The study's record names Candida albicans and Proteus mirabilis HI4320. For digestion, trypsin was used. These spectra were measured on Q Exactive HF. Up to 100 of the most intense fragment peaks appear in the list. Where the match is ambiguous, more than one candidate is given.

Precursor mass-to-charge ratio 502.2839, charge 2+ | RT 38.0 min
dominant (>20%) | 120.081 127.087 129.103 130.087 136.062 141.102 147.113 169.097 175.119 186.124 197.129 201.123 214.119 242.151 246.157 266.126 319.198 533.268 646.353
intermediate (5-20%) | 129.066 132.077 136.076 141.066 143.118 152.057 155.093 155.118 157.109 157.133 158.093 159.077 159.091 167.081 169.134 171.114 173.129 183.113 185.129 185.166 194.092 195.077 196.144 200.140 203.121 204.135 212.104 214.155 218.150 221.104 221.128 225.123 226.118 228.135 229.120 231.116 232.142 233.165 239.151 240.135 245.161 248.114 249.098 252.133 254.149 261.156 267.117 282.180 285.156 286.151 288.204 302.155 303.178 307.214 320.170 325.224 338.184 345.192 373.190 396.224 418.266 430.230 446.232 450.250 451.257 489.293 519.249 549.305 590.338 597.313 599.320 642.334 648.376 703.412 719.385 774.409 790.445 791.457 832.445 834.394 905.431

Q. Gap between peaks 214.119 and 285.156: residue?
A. Spacing 71.037 -> alanine (A), residue mass 71.037.

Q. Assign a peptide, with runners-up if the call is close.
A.
  NVAAVMVTAK (0.99)

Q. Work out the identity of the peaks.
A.
  147.113 y1 +K
  218.150 y2 +A
  319.198 y3 +T
  418.266 y4 +V
  549.305 y5 +M
  648.376 y6 +V
  790.445 y8 +AA
  214.119 b2 +NV
  285.156 b3 +A
  129.103 y1-H2O
  130.087 y1-NH3
  200.140 y2-H2O
  201.123 y2-NH3
  338.184 b4-H2O
  186.124 a2
  242.151 int VAA
  302.155 int AVM
  373.190 int AAVM

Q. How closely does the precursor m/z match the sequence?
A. Since the calculated m/z is 502.2839, the error works out to 0.0 ppm.

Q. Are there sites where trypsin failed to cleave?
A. No.

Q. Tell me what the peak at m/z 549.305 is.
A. At m/z 549.305 the ion is y5, which denotes the last 5 residues (MVTAK), charge 1+.